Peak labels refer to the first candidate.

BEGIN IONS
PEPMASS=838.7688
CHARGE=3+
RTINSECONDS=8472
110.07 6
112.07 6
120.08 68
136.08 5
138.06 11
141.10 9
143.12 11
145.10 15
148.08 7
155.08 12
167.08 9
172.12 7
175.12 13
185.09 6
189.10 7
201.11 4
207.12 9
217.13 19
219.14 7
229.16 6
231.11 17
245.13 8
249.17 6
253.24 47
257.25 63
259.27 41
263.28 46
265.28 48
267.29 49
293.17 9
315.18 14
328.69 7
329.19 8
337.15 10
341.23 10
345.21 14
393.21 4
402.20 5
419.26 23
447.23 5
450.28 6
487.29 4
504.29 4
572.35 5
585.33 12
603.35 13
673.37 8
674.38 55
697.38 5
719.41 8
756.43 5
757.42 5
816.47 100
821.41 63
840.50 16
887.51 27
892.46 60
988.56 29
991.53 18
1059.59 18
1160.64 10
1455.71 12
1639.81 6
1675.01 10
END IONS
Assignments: {"175.12": "y1 +R", "572.35": "y5", "719.41": "y6 +F", "816.47": "y7 +P", "887.51": "y8 +A", "988.56": "y9 +T", "1059.59": "y10 +A", "1160.64": "y11 +T", "419.26": "b1 +[+304.2071]-N", "603.35": "b3 +PS", "674.38": "b4 +A", "821.41": "b5 +M[+15.9949]", "892.46": "b6 +A", "991.53": "b7 +V", "1455.71": "b11", "585.33": "b3-H2O", "757.42": "b5-CH4SO", "167.08": "internal PS-H2O", "185.09": "internal PS", "120.08": "imm(F)"}
Match: [+304.2071]-NPSAM[+15.9949]AVESFTATAPFVQIGR
ID confidence: 0.99
Other contenders: nothing close
Mods: a TMTpro tag on the N-terminus and oxidation on M5 | Elemental formula: C105[13C]7H177N27[15N]2O34S | Calculated monoisotopic mass: 2513.2909 Da | Precursor error: -2.5 ppm | Explained intensity: 47% | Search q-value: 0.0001 | Species: Cricetulus griseus

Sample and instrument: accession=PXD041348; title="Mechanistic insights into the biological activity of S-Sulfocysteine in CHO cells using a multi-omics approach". The sample analysed here came from Cricetulus griseus. Sample details: run type: fraction series; strain: CHO-K1 GS; material: cells; extract: tryptic peptides, high pH reversed-phase fraction; fraction: fraction 4. Proteolysis: trypsin. The data come from timsTOF Pro.